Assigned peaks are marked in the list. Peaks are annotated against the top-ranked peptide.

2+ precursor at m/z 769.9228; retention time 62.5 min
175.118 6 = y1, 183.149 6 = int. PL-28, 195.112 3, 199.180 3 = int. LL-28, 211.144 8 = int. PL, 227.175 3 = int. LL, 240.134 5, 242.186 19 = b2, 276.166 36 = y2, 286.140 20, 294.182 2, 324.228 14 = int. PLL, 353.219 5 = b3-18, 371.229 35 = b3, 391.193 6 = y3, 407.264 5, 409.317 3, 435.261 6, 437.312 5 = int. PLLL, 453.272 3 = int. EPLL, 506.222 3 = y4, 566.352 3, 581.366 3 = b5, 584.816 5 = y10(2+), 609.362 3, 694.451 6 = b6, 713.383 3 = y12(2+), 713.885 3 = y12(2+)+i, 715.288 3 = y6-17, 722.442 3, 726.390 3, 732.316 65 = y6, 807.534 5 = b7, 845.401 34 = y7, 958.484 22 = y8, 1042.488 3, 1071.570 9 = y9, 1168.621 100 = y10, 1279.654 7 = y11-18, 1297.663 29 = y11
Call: IKEPLLLPEDDTR, 0.99
Elemental formula: C68H115N17O23 | Calculated monoisotopic mass: 1537.8352 Da | Error: -2.7 ppm | Backbone bonds with an ion: 11 of 12 | Neutral mass: 1537.831 Da

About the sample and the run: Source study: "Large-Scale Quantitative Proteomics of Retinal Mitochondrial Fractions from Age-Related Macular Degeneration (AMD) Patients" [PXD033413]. Species of origin: Homo sapiens. Sample details: material: retinal pigment epithelium, organelle-enriched fraction; clinical group: early AMD (Minnesota Grading System stage 2). Protease: trypsin. Acquisition instrument: Orbitrap Fusion Lumos.